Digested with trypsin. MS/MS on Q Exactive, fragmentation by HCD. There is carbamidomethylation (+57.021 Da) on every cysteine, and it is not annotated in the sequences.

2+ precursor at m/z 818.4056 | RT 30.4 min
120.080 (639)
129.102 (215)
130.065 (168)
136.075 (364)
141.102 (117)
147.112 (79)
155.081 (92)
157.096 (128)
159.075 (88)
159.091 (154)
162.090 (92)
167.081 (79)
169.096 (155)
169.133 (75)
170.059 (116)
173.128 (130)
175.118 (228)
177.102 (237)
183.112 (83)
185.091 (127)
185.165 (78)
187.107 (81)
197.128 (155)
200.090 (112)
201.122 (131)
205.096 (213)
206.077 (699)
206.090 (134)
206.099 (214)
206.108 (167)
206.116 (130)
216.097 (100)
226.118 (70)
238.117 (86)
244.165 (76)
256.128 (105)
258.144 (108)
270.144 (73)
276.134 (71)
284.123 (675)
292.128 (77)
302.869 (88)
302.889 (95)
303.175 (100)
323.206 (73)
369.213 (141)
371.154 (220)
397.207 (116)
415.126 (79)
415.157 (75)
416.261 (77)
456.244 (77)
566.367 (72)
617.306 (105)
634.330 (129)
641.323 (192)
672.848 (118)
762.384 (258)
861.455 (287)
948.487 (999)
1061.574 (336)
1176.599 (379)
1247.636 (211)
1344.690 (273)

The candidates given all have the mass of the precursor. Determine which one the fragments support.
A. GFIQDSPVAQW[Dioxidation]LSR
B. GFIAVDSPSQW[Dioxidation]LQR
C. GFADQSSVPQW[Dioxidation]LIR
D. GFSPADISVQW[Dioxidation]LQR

D.

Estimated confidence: fairly confident, 90%
Ion assignments: Imm-F at 120.080 | int PA-CO at 141.102 | int SP-CO at 157.096 | Imm-W at 159.091 | int SP-H2O at 167.081 | int PA at 169.096 | int IS-CO at 173.128 | y1 at 175.118 | a2 at 177.102 | int IS-H2O at 183.112 | int SP at 185.091 | int SV at 187.107 | int IS at 201.122 | b2 at 205.096 | int SPA-H2O at 238.117 | int SPA at 256.128 | int PAD at 284.123 | b3 at 292.128 | y2 at 303.175 | int SPAD at 371.154 | int PADI at 397.207 | y3 at 416.261 | y4-NH3 at 617.306 | y4 at 634.330 | y11^2+ at 672.848 | y5 at 762.384 | y6 at 861.455 | y7 at 948.487 | y8 at 1061.574 | y9 at 1176.599 | y10 at 1247.636 | y11 at 1344.690